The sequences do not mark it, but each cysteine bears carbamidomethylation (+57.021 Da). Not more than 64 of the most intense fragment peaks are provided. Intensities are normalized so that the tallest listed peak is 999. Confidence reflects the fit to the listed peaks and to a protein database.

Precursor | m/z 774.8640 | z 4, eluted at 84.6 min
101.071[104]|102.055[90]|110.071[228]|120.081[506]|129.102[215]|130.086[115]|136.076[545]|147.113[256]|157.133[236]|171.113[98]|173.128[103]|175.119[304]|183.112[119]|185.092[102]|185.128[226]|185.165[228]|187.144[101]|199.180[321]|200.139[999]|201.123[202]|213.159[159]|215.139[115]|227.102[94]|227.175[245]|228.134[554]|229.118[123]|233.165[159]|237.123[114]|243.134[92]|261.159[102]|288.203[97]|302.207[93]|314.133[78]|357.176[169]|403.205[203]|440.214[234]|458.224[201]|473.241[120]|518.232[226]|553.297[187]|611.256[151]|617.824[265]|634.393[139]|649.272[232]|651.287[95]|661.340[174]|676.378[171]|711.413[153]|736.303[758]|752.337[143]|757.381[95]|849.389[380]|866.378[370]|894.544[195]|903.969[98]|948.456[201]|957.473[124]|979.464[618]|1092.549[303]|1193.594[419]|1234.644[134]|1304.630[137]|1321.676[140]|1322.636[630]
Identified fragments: Q immonium = 101.07 | E immonium = 102.06 | H immonium = 110.07 | Y immonium = 136.08 | y1 = 175.12 | y3 = 403.21 | internal ELSQ = 458.22 | y4 = 518.23 | y5 = 649.27 | y6 = 736.30 | y7 = 849.39 | y8 = 948.46
Possible peptides:
1. [Acetyl]-TLYDAELSQMQSHISDTSVVLSMDNNR 80%
2. CLYEGETAQIQSHISDTSIILSMDNNR via the M+1 peak 10%

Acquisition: Source species: Homo sapiens. Experimental condition: material: saliva; clinical group: healthy; fraction: 7. Peptides were produced with trypsin as the protease. Tandem mass spectra were obtained by HCD.